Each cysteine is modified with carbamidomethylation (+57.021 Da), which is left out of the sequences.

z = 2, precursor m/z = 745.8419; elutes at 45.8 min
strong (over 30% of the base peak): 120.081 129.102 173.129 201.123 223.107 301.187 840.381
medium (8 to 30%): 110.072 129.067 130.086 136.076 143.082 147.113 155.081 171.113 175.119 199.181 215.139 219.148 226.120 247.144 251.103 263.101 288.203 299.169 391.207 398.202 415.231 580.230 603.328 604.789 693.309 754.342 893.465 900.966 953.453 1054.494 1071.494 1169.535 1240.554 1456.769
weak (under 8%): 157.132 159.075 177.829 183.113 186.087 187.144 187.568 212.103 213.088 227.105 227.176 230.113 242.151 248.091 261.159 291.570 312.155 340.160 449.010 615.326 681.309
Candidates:
- SYADTLFINMCR | very high, 99%
Calculated monoisotopic mass: 1489.6694 Da; Backbone bonds with an ion: 8 of 11; From protein: Thymidylate synthase (thyA, B0M929)
Annotated peaks: Imm-F 120.081, Imm-Y 136.076, y1 175.119, a2 223.107, b2 251.103, y4 580.230, y5 693.309, y6 840.381, y7 953.453, y8 1054.494, y9 1169.535, y10 1240.554

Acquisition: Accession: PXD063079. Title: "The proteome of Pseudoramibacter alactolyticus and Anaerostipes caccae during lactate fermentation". Species listed for the study: Anaerostipes caccae and Pseudoramibacter alactolyticus. Enzyme: trypsin. Spectra were recorded on Q Exactive using HCD fragmentation.